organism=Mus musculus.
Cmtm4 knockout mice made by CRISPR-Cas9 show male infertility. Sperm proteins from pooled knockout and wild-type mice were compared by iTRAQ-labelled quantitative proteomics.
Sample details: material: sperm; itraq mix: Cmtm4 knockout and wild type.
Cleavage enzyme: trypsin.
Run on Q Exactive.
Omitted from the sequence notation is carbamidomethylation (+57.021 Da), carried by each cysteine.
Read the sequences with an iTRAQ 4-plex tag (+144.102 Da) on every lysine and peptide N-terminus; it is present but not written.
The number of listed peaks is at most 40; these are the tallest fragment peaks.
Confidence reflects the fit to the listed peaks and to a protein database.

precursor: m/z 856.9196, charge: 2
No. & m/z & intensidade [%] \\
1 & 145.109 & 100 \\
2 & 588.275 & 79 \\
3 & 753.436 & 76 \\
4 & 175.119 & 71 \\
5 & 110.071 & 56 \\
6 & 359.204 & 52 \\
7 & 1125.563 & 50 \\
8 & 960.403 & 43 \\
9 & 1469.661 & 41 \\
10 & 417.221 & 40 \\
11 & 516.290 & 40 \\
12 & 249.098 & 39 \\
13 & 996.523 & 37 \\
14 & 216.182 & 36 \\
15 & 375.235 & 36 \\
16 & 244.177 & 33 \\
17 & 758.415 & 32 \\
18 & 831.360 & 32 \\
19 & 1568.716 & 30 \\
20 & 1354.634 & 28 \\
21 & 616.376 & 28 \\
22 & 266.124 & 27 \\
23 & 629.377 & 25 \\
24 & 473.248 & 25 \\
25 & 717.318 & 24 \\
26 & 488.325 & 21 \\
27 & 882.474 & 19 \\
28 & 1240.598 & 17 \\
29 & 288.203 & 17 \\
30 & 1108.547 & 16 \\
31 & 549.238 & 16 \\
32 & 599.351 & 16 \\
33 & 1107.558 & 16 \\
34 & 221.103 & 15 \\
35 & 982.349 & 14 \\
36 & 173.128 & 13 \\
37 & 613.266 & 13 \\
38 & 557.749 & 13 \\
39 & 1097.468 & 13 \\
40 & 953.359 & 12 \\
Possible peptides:
* VDNDENEHQLSLR (prob. 0.99)
Modifications: only the fixed ones
Calculated mass: 1711.8247 Da
Bond coverage: 12 of 12
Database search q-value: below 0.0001
Protein match: Nucleophosmin (Npm1, Q61937)
Protein positions: 33-45
Protein's organism: Mus musculus
Precursor neutral mass: 1711.825 Da
Explained peaks: 110.071 = Imm-H, 145.109 = whole tag, 175.119 = y1, 216.182 = a1, 244.177 = b1, 266.124 = int(HQ), 288.203 = y2, 359.204 = b2, 375.235 = y3, 473.248 = b3, 549.238 = b8++, 588.275 = b4, 599.351 = y5-NH3, 613.266 = b9++, 616.376 = y5, 717.318 = b5, 753.436 = y6, 831.360 = b6, 882.474 = y7, 960.403 = b7, 996.523 = y8, 1097.468 = b8, 1107.558 = y9-H2O, 1108.547 = y9-NH3, 1125.563 = y9, 1240.598 = y10, 1354.634 = y11, 1469.661 = y12